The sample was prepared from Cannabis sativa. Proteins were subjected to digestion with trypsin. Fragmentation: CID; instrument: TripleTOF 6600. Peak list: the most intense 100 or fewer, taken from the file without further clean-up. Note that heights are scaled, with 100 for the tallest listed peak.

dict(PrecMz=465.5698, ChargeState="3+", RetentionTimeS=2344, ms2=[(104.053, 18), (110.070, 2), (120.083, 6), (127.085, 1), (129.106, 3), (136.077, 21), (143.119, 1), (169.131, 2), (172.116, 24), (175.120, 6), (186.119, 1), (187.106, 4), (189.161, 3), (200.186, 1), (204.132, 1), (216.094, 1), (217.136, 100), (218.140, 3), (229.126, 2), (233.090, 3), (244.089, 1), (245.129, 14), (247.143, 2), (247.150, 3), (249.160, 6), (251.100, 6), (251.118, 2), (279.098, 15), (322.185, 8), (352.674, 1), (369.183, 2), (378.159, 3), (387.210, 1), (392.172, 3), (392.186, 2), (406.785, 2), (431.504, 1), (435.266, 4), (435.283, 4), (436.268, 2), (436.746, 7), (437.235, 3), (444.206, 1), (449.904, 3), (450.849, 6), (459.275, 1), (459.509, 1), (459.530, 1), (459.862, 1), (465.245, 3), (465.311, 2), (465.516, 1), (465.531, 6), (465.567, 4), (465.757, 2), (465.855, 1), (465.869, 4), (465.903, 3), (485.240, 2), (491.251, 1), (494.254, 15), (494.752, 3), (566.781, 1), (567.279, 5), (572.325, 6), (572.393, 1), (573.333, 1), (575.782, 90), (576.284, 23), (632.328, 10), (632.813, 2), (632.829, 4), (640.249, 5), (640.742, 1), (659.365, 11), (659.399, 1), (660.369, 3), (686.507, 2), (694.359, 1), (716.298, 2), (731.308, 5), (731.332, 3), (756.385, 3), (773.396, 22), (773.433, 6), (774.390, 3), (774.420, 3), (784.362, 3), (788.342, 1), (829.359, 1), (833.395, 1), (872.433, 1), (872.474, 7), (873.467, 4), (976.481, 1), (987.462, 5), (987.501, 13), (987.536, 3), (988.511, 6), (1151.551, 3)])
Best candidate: MIYDVNSHLFR [0.99]
Modifications: none
Mass error: +4.5 ppm
Matched intensity: 71%
Bond coverage: 10 of 10
Precursor neutral mass: 1393.688 Da
Order not shown by the fragments: none
Ions assigned:
* 175.12 = y1
* 322.19 = y2
* 435.27 = y3
* 572.33 = y4
* 659.37 = y5
* 773.40 = y6
* 387.21 = y6(2+)
* 872.47 = y7
* 436.75 = y7(2+)
* 987.50 = y8
* 494.25 = y8(2+)
* 575.78 = y9(2+)
* 632.33 = y10(2+)
* 245.13 = b2
* 756.39 = y6-NH3
* 485.24 = y8-H2O(2+)
* 566.78 = y9-H2O(2+)
* 567.28 = y9-NH3(2+)
* 217.14 = a2
* 465.57 = parent(3+)
* 251.10 = int(YD-CO)
* 279.10 = int(YD)
* 491.25 = int(IYDV)
* 104.05 = M immonium
* 110.07 = H immonium
* 120.08 = F immonium
* 136.08 = Y immonium
* 218.14 = a2 isotope
* 436.27 = y3 isotope
* 494.75 = y8(2+) isotope
* 573.33 = y4 isotope
* 576.28 = y9(2+) isotope
* 632.83 = y10(2+) isotope
* 660.37 = y5 isotope
* 988.51 = y8 isotope